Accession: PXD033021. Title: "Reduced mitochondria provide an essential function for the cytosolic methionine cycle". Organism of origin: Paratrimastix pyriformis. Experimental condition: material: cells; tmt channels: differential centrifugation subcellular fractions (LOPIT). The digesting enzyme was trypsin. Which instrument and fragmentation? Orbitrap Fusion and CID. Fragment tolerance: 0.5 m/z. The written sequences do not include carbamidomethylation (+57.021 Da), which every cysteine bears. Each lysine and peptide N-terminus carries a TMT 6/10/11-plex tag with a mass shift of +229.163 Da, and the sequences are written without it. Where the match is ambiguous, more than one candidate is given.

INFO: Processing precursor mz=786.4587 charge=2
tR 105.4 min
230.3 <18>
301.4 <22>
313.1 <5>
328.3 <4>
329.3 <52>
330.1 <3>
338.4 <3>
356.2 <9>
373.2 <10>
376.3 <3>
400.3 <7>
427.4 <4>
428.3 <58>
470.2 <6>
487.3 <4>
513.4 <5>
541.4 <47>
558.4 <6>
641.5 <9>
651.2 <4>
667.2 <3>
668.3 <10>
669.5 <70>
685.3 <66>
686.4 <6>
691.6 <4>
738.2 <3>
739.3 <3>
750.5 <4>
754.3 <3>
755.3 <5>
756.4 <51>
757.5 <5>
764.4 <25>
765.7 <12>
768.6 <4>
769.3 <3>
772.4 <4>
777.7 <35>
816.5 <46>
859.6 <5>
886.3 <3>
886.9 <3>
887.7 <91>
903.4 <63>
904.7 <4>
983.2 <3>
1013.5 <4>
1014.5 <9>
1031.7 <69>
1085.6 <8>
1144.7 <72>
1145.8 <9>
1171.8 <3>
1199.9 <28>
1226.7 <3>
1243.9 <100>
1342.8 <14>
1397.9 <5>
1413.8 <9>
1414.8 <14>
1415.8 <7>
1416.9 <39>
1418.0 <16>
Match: VVLQFAPTNPTR
Confidence in the match: 99%
Chemical formula: C69[13C]4H119N18[15N]O19; From protein: Actin-binding protein F (PAPYR_115, A0ABQ8UXR4); Residues: 428-439; Protein's organism: Paratrimastix pyriformis; Measured neutral mass: 1570.903 Da; Order taken from the database: P7-T8, P10-T11
Matched peaks:
301.4 → a1
329.3 → b1
356.2 → y3-NH3
373.2 → y3
400.3 → a2
428.3 → b2
470.2 → y4-NH3
487.3 → y4
513.4 → a3
541.4 → b3
641.5 → a4
668.3 → y6-NH3
669.5 → b4
685.3 → y6
686.4 → y6 iso1
739.3 → y7-NH3
756.4 → y7
757.5 → y7 iso1
777.7 → prec-H2O 2+
816.5 → b5
859.6 → a6
887.7 → b6
903.4 → y8
1013.5 → y9-H2O
1014.5 → y9-NH3
1031.7 → y9
1085.6 → b8
1144.7 → y10
1145.8 → y10 iso1
1171.8 → a9
1199.9 → b9
1226.7 → y11-NH3
1243.9 → y11
1397.9 → b11